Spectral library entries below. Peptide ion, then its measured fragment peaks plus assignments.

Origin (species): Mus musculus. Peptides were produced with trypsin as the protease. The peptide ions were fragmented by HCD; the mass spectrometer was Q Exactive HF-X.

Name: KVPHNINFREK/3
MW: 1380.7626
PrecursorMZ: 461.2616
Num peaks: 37
129.1025 476 y1-H2O
130.0863 114 y1-NH3
147.1128 205 y1
158.0926 112
159.0916 320
175.1192 999
218.1504 60
233.1287 51
234.1458 49
235.1194 134
244.0933 59
289.1899 47
321.1761 22
347.1503 24
359.0285 137
385.5420 23 y9+++
387.8468 30
524.7356 252
529.2794 125 y8++
577.8080 156 y9++
589.7808 155
595.2657 124
603.7775 177
612.7852 76
676.3421 100 y5-NH3
693.3687 60 y5
746.4318 19
749.3854 19
759.3763 21
774.4351 39
777.3890 24
792.4129 15
806.4492 36 y6
825.3990 30
846.3552 13
903.4642 16 y7-NH3
920.4961 74 y7
Reliability: near certain, 99%

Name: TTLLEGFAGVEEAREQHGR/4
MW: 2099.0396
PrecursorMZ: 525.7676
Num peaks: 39
157.0968 123 GV internal
175.1054 199 a2
177.1025 160 GF-CO internal
185.0920 216 b2-H2O
187.1440 97 TL-CO internal
199.1806 247 LL-CO internal
203.1023 160 b2
205.0971 191 GF internal
215.1389 236 TL internal
217.0818 349
227.1755 130 LL internal
298.1759 209 b3-H2O
300.1548 59 LEG internal
316.1285 56 EGF-H2O internal
316.1862 74 b3
334.1380 29 EGF internal
382.2124 101
427.2235 228 y7++
491.7442 231 y8++
497.2594 75 y4
547.2611 88 y9-H2O++
553.2789 76
556.2662 579 y9++
605.7987 217 y10++
634.3097 999 y11++
669.8289 590 y12++
743.3624 96 y13++
763.4131 277
771.8719 400 y14++
781.4206 139
827.8882 67 y15-NH3++
834.4472 95
836.3924 350 y15++
892.9341 60 y16++
905.4796 132
937.5025 59
965.4413 31
1094.4900 21 y9-NH3
1882.8169 21
Reliability: near certain, 99%

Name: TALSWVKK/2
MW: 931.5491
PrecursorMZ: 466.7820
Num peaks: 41
70.0658 337
72.0814 363 immonium V
74.0607 245 a1
84.0450 134
84.0814 368 immonium K-NH3
86.0970 906 immonium L/I
120.0810 280
129.1024 579 y1-H2O
145.0972 999 a2
147.1127 297 y1
159.0916 504 immonium W
173.0922 765 b2
201.1232 68 LS internal
228.1701 82 VK internal
246.1557 301
274.1185 119 SW internal
275.2075 199 y2
276.1667 200
322.1538 53
369.1913 71 LSW-H2O internal
374.2766 60 y3
380.7391 110 y6++
387.2018 64 LSW internal
416.2606 64 y7++
458.7223 34
531.2950 30
560.3593 69 y4
562.2567 79
570.3367 57
583.3182 44
619.3356 18
647.3876 241 y5
648.3756 65
661.3245 73
688.3239 114
702.3070 31
746.3765 36
748.3589 97
760.4708 277 y6
819.3871 13
831.5034 42 y7
Reliability: near certain, 99%